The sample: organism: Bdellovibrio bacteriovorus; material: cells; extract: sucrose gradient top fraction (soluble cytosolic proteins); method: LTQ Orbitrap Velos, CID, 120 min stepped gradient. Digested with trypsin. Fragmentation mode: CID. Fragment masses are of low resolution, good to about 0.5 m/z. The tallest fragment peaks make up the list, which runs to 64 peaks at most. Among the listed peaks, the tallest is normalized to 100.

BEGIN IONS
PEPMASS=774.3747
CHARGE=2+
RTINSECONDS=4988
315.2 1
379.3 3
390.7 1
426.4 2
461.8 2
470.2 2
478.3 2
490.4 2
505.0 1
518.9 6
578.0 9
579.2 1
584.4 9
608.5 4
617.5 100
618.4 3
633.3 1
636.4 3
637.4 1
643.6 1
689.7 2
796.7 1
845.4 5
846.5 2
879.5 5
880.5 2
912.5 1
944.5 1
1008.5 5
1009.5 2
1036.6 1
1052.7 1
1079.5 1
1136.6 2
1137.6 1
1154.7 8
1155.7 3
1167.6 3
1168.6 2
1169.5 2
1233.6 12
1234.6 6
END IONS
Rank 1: SNLPGAEDQGTVGFR 99%
Elemental formula: C65H102N20O24
Error: -1.8 ppm
Bond coverage: 7 of 14
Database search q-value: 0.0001
Source protein: Flagellar M-ring protein (B9G79_02450, A0A1Z3N4V0)
Position in protein: 314-328
Organism: Bdellovibrio bacteriovorus
Order not fixed by the main ion series: S1-L3, G5-A6, D8-Q9, G10-T11, G13-R15
Annotated peaks: 379.3 [y(3)], 478.3 [y(4)], 608.5 [y(12)-H2O²⁺], 617.5 [y(12)²⁺], 636.4 [y(6)], 637.4 [y(6) 13C], 879.5 [y(8)], 880.5 [y(8) 13C], 912.5 [b(9)], 1008.5 [y(9)], 1009.5 [y(9) 13C], 1136.6 [y(11)], 1137.6 [y(11) 13C], 1233.6 [y(12)], 1234.6 [y(12) 13C]